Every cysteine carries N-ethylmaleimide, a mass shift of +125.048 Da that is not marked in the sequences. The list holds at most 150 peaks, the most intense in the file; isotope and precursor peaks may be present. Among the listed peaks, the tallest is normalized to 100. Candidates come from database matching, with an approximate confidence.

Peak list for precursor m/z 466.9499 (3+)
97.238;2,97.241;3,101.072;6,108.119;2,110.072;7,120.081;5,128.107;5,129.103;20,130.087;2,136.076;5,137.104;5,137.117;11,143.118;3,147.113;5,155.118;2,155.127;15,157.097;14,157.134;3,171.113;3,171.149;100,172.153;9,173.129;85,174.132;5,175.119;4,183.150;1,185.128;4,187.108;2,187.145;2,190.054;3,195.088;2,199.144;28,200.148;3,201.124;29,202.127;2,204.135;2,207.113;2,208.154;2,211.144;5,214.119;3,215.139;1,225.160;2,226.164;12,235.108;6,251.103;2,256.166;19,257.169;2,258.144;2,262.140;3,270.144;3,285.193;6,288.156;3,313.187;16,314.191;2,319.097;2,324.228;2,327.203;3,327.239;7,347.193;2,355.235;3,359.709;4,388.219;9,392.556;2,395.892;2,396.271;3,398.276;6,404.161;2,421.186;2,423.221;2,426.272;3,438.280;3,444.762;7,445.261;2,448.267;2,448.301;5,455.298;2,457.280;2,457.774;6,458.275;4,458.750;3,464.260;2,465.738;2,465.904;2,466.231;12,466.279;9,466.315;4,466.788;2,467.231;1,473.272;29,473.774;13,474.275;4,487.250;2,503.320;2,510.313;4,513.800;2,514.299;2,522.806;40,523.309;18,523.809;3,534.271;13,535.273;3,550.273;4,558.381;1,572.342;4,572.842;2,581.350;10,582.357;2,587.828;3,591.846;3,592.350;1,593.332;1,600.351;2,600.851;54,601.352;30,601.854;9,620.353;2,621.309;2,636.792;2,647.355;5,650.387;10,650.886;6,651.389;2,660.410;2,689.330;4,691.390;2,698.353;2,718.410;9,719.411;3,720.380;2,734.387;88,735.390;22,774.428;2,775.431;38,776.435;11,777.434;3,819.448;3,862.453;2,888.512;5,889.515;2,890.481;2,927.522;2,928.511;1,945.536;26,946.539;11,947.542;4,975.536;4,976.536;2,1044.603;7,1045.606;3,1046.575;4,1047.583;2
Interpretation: VVGVVGIGHANGIAK[Label:13C(6)15N(2)] (99%)
PTMs: a heavy SILAC label on K15 | Precursor mass error: +3.2 ppm | Share of listed intensity explained: 58% | Cleavages seen: 13 of 14 | Precursor neutral mass: 1397.828 Da
Labelled peaks: 155.13: y1 +K[Label:13C(6)15N(2)] | 226.16: y2 +A | 396.27: y4 +GI | 510.31: y5 +N | 581.35: y6 +A | 718.41: y7 +H | 359.71: y7 2+ | 775.43: y8 +G | 388.22: y8 2+ | 888.51: y9 +I | 444.76: y9 2+ | 945.54: y10 +G | 473.27: y10 2+ | 1044.60: y11 +V | 522.81: y11 2+ | 572.34: y12 2+ +V | 600.85: y13 2+ +G | 650.39: y14 2+ +V | 199.14: b2 +VV | 256.17: b3 +G | 355.24: b4 +V | 137.12: y1-H2O | 208.15: y2-H2O | 928.51: y10-NH3 | 171.15: a2 | 327.24: a4 | 129.10: int VG-CO | 143.12: int GI-CO | 157.10: int VG | 157.13: int IA-CO | 171.11: int GI | 185.13: int IA | 195.09: int GH | 313.19: int GVVG | 327.20: int VGIG | 110.07: H immonium | 172.15: a2 isotope | 200.15: b2 isotope | 257.17: b3 isotope | 314.19: int GVVG isotope | 445.26: y9 2+ isotope | 473.77: y10 2+ isotope | 474.28: y10 2+ 2nd isotope | 523.31: y11 2+ isotope | 523.81: y11 2+ 2nd isotope | 572.84: y12 2+ isotope | 582.36: y6 isotope | 601.35: y13 2+ isotope | 601.85: y13 2+ 2nd isotope | 650.89: y14 2+ isotope | 651.39: y14 2+ 2nd isotope | 719.41: y7 isotope | 776.44: y8 isotope | 777.43: y8 2nd isotope | 889.52: y9 isotope | 946.54: y10 isotope | 947.54: y10 2nd isotope | 1045.61: y11 isotope

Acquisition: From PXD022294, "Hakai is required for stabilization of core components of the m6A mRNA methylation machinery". Origin (species): Drosophila melanogaster. Experimental condition: strain: S2R+; material: cells; silac mix: Hakai knockdown (heavy) vs lacZ control knockdown (light), forward. Digested with trypsin. How were the spectra acquired? On Q Exactive Plus, using HCD.